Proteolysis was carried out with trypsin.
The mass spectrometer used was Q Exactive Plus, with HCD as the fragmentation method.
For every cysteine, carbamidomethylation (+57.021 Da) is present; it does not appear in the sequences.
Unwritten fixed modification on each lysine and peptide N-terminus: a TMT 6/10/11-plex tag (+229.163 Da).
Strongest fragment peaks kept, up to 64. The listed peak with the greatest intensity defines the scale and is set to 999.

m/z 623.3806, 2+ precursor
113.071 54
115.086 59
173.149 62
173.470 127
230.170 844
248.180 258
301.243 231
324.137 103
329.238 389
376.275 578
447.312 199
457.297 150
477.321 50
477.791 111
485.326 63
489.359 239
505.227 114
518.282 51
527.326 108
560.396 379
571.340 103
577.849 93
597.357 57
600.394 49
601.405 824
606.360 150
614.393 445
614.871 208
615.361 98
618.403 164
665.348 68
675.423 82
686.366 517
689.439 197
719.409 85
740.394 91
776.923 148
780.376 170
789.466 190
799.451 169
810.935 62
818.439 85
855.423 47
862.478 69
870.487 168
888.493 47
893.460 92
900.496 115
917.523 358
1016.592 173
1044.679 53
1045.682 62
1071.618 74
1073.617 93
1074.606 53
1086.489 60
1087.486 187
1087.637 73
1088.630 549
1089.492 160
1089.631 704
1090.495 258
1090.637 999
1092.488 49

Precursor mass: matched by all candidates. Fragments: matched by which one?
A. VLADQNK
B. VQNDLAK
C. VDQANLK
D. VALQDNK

The answer is B, VQNDLAK.

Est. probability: 0.99
Explained peaks: {"230.17": "tag ion", "301.24": "a(1)", "329.24": "b(1)", "376.28": "y(1)", "447.31": "y(2)", "457.30": "b(2)", "560.40": "y(3)", "571.34": "b(3)", "614.87": "precursor-NH3²⁺", "675.42": "y(4)", "686.37": "b(4)", "789.47": "y(5)", "799.45": "b(5)", "870.49": "b(6)", "900.50": "y(6)-NH3", "917.52": "y(6)"}